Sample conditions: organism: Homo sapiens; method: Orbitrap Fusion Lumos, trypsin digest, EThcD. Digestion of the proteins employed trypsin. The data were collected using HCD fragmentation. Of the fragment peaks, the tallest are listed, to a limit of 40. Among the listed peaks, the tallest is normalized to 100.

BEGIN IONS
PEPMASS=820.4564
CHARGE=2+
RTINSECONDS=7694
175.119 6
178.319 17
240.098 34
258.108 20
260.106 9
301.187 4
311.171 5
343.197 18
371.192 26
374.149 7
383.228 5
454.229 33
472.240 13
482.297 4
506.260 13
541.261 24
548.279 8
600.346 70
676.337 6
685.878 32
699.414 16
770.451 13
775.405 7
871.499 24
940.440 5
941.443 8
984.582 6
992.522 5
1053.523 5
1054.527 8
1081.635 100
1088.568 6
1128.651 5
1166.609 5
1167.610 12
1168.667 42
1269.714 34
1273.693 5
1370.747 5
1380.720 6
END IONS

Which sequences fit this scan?
[Acetyl]-TNLTSPITAVPSLQR (0.99)

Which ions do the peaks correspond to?
y1	175.12
y5	600.35
y6	699.41
y7	770.45
y8	871.50
y9	984.58
y10	1081.64
y11	1168.67
y12	1269.71
b2	258.11
b3	371.19
b4	472.24
b2-H2O	240.10
b4-H2O	454.23
b5-H2O	541.26
a3	343.20
int(PITA)	383.23
int(PITAV)	482.30

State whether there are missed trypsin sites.
There are none.

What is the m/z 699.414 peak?
The identity of the m/z 699.414 peak is y6: the last 6 residues (VPSLQR), charge 1+.

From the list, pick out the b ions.
b2, b3 and b4.